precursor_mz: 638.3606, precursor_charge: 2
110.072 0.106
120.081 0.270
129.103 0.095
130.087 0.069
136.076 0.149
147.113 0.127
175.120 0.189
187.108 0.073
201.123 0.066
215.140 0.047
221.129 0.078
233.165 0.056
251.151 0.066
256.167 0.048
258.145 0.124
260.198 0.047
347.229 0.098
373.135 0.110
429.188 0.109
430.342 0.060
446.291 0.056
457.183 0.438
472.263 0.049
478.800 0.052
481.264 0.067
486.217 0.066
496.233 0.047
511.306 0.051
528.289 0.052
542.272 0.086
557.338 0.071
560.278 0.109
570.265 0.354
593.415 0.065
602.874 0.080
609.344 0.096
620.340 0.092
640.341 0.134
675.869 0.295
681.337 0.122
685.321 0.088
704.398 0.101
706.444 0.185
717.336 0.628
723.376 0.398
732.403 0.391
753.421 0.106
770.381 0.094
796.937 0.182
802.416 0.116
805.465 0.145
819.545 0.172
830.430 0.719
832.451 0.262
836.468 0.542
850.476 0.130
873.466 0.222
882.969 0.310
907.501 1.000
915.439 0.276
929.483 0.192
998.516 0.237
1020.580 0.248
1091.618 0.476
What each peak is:
ion	m/z
b7	830.43
b6	717.34
b4	457.18
b5	570.27
immonium F	120.08
b9-H2O	998.52
b8	929.48
y6	706.44
y7	819.55
y1	147.11
a4	429.19
immonium H	110.07
y3	347.23
y1-H2O	129.10
a5	542.27
y1-NH3	130.09
y4	446.29
y8++	478.80
int HIFI	511.31
y2	260.20
Sequence: DGFHIFIVSIK - very strong, 99%
Mods: none
Calculated monoisotopic mass: 1274.7023 Da
Error: +3.4 ppm
Species: Homo sapiens
Observed mass: 1274.707 Da
Order not shown by the fragments: D1-F3

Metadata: Species in the dataset: Homo sapiens and Toxoplasma gondii RH. Infected human fibroblasts were lysed in cell lysis buffer. Proteins were stacked on a NuPAGE gel and digested in-gel with trypsin. NanoLC-MS/MS used a 200 cm µPAC column, a 360-min gradient and a Q Exactive HF. Conditions of this sample: strain: RH AP2XII-1 mAID / AP2XI-2 mAID; material: infected human foreskin fibroblast cells; genotype: AP2XII-1 and AP2XI-2 conditional double knockdown (auxin-inducible degron); treatment: indole-3-acetic acid (AP2 depletion); time: 48 h; medium: DMEM with 10% fetal bovine serum. Proteolytic enzyme: trypsin. Measurements were performed with Q Exactive HF as the instrument.